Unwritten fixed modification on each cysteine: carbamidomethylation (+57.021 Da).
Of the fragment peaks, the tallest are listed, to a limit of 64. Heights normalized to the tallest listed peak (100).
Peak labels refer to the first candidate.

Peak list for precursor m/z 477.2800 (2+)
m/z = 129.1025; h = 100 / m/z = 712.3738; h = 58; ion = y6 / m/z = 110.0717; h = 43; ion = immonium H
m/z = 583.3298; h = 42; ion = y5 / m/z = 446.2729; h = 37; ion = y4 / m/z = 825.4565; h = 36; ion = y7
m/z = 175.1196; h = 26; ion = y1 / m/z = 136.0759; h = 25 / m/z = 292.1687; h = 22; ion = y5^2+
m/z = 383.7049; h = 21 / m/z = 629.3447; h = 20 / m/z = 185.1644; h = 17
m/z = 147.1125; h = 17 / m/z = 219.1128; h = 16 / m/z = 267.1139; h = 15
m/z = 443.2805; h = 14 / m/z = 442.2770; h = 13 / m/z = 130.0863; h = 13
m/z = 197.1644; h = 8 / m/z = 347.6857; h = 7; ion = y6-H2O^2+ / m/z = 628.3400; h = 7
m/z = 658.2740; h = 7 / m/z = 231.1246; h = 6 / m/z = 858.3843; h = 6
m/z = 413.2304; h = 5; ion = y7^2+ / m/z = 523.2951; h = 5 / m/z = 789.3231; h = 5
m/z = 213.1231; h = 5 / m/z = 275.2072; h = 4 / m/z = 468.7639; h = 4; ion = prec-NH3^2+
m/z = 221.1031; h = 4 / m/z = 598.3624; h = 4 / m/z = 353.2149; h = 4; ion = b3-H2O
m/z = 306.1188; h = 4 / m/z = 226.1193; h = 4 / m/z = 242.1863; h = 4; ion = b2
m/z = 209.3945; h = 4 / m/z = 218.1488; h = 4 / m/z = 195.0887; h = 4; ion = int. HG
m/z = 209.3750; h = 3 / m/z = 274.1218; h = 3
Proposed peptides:
* KLEHGLTR, probability 99%
Modified residues: none; Formula: C41H72N14O12; Calculated monoisotopic mass: 952.5454 Da; Precursor error: +0.0 ppm; Bond coverage: 5 of 7; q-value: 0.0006; Taxon: Homo sapiens; Measured neutral mass: 952.545 Da; Order not fixed by the main ion series: G5-T7

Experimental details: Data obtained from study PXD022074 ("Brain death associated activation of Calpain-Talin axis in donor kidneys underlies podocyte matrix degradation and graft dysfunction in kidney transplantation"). The sample under study is from Homo sapiens. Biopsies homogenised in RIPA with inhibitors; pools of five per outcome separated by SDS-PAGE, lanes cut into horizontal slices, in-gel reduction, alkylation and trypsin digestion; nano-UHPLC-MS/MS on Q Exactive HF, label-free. Recorded for this sample: run type: fraction series; material: kidney cortex biopsy, pooled; fraction: gel slice 07. The peptides come from proteins digested with trypsin. The instrument used was Q Exactive HF.